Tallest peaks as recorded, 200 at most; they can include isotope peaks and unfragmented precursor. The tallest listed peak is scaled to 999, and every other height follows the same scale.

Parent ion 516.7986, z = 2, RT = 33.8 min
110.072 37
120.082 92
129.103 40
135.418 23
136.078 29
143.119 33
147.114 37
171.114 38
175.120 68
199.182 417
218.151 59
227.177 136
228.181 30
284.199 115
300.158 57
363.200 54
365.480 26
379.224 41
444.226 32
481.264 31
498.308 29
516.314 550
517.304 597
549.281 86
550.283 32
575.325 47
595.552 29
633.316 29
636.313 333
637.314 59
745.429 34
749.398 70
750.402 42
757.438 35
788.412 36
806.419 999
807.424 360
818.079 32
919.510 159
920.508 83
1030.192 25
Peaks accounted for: 175.12 y1, 363.20 y3, 549.28 y4, 636.31 y5, 749.40 y6, 806.42 y7, 919.51 y8, 227.18 b2, 284.20 b3, 788.41 y7-H2O, 199.18 a2, 143.12 int(LG-CO), 171.11 int(LG), 444.23 int(GLSW), 228.18 b2+i, 550.28 y4+i, 637.31 y5+i, 750.40 y6+i, 807.42 y7+i, 920.51 y8+i
Top hit: LLGLSWSTR - 99%
Modifications: none | Precursor mass error: +6.1 ppm | Matched intensity: 63% | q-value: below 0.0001 | Observed mass: 1031.583 Da

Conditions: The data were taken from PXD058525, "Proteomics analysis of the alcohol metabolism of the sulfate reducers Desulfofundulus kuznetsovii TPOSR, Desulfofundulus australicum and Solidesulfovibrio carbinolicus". enzyme=trypsin. Mass spectrometer Orbitrap Exploris 480, fragmentation HCD.